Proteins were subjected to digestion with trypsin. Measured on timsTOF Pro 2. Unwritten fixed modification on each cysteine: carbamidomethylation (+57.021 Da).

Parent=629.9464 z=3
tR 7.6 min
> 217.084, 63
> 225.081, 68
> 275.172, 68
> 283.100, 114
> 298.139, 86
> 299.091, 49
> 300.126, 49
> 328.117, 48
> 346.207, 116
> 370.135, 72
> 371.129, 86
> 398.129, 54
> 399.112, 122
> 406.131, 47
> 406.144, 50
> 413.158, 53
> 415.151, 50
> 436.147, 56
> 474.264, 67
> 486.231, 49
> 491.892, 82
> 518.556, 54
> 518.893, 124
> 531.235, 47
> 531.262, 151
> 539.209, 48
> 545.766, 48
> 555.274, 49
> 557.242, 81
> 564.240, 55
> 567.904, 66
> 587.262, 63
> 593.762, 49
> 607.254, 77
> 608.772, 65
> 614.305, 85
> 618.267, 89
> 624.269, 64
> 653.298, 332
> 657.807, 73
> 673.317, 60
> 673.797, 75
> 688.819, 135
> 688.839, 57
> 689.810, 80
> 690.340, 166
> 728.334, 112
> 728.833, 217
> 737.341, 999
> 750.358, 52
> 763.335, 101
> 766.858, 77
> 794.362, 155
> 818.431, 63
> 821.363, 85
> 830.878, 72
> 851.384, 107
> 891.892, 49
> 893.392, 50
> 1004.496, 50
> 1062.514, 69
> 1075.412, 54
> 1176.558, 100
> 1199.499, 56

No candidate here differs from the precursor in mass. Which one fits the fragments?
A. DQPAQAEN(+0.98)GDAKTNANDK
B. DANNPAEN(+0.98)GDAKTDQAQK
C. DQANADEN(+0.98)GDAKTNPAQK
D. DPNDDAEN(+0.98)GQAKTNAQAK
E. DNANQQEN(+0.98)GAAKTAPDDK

Choice B (DANNPAEN(+0.98)GDAKTDQAQK).

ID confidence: 98%
Fragment assignments:
mz,ion
737.341,y14++
653.298,y12++
728.833,y14-NH3++
690.340,y6
794.362,y15++
531.262,y10++
688.819,y13++
346.207,y3
283.100,b3-H2O
728.334,y14-H2O++
851.384,y16++
1176.558,y11
298.139,internal-PAE
275.172,y2
474.264,y4
624.269,precursor-NH3+++
818.431,y7
673.317,y6-NH3
398.129,b4-NH3
1004.496,y9
415.151,b4